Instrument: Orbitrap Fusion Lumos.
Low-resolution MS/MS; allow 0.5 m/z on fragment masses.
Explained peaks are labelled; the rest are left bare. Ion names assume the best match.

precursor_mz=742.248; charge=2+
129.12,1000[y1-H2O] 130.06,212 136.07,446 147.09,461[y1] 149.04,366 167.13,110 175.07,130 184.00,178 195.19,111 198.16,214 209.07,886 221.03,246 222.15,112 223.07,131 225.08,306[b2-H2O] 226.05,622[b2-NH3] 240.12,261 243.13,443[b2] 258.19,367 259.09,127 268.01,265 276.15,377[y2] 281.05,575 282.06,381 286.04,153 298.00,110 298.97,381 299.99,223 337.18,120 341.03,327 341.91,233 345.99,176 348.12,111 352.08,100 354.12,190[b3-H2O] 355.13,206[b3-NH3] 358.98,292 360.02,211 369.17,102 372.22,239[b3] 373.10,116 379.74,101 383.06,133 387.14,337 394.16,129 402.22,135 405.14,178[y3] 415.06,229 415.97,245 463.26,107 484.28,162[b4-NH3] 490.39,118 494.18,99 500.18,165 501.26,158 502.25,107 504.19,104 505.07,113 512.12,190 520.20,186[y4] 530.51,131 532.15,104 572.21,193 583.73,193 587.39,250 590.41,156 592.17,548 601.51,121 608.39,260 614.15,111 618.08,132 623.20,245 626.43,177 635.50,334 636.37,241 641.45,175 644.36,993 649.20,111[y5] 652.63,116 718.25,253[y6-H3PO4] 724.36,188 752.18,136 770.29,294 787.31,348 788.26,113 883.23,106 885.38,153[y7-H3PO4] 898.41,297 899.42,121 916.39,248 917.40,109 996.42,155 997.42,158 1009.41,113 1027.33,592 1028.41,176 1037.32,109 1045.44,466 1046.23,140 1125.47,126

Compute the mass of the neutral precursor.
It comes to 1482.481 Da, via (m/z − 1.00728) × 2.

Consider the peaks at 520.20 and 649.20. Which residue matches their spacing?
The observed gap, 129.00, agrees with the residue mass of glutamate (E), 129.04.

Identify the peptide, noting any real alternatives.
#1 NKEES(+79.97)S(+79.97)EDEEK - firm, 99%